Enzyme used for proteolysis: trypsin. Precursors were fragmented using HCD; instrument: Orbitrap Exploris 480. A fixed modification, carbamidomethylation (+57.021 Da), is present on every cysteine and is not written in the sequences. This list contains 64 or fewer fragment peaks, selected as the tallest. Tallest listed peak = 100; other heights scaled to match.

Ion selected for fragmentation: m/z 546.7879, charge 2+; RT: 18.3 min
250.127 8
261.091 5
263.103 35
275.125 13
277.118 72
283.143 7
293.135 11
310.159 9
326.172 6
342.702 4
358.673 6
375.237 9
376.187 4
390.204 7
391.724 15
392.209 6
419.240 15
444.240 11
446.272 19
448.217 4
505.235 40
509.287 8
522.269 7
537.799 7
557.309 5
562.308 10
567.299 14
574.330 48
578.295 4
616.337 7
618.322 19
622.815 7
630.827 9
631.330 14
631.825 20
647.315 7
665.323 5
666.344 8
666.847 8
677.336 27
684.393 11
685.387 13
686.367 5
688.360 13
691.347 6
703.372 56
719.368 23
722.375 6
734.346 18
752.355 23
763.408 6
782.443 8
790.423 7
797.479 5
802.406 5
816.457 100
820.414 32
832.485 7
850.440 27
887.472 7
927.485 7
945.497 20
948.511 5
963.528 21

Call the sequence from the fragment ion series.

The neutral mass is 1091.561 Da for the 2+ precursor at m/z 546.7879.

y series, read from the C-terminus, beginning at water plus a proton (19.018):
y ion 375.237: +356.219 = a stretch that the mass alone does not identify
y ion 446.272: +71.035 = A
y ion 574.330: +128.058 = Q
y ion 703.372: +129.042 = E
y ion 816.457: +113.085 = L/I
y ion 945.497: +129.040 = E
Last y -> MH+ (whole peptide): 147.07 = F

b series, read from the N-terminus, beginning at a proton (1.007):
b2 277.118: +276.111 = a gap, perhaps E + F
b3 390.204: +113.086 = L/I

Partial sequence: FELEQA<gap 356.219>. I and L are not distinguished.

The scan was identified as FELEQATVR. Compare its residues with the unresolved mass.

356.219 = TVR (calculated 356.217)
Total: 1091.561 Da calculated, 1091.561 Da from the precursor.

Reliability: confident
Annotation:
ion	m/z
y3	375.237
y4	446.272
y5	574.330
y6	703.372
y7	816.457
y8	945.497
b2	277.118
b3	390.204
y5-NH3	557.309
y8-H2O	927.485
Another precursor seems to contribute: DFLEANKTTLGSDAR (3+), giving b2 263.103, b3 376.187, y4 448.217, y5 505.235, y6 618.322, y7 719.368, y8 820.414, y9 948.511